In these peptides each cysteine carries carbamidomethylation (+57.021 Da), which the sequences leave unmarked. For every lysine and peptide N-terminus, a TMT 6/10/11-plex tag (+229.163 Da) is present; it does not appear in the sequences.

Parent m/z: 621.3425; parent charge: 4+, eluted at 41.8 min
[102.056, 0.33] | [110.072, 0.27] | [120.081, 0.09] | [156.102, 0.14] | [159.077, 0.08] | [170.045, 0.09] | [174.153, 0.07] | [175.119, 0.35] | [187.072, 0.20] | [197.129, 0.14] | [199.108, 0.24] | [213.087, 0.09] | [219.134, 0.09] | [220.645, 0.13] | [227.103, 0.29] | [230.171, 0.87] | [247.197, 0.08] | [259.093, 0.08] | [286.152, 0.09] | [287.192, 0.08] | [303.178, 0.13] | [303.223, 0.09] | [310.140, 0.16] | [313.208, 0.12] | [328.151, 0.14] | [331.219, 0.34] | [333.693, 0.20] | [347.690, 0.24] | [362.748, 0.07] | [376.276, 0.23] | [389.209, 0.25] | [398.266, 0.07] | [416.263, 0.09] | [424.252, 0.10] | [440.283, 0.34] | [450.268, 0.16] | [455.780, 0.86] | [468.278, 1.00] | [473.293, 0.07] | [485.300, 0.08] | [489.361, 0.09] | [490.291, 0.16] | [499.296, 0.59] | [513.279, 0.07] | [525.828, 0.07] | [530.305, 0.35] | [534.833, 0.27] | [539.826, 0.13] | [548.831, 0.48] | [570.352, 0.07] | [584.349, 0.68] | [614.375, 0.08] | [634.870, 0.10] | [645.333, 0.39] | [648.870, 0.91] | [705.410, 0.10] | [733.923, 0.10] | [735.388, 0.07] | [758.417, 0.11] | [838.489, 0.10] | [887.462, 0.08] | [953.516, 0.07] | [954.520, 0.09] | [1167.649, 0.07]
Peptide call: KHADSVAELGEQIDNLQR picked at isotope +1 65%; or KHADSVAELGEQ[Deamidated]IDNLQR 25%
A deamidated peptide is hard to tell from a heavier isotope of the unmodified one.
Measured neutral mass: 2481.341 Da (M+1 peak)
Annotated peaks, taking the likeliest candidate: 102.056 is imm(E) | 110.072 is imm(H) | 159.077 is int(AD-CO) | 175.119 is y1 | 187.072 is int(AD) | 230.171 is cleaved tag | 286.152 is y2-NH3 | 303.178 is y2 | 362.748 is b2^2+ | 398.266 is b3^2+ | 416.263 is y3 | 455.780 is b4^2+ | 490.291 is b5-H2O^2+ | 499.296 is b5^2+ | 513.279 is y4-NH3 | 530.305 is y4 | 539.826 is b6-H2O^2+ | 548.831 is b6^2+ | 584.349 is b7^2+ | 645.333 is y5 | 648.870 is b8^2+ | 705.410 is b9^2+ | 733.923 is b10^2+ | 758.417 is y6

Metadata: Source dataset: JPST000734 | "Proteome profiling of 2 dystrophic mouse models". Sample: Mus musculus. Conditions of this sample: strain: C57BL/6 background; material: tibialis anterior muscle; health: mixed: healthy and Duchenne muscular dystrophy models; time: 80 weeks of age; multiplexed genotypes: wild type, mdx, mdx52 (3 mice each); fraction: IEF fraction 54. The proteins were cleaved with trypsin. Tandem mass spectra were obtained on Q Exactive by means of HCD fragmentation.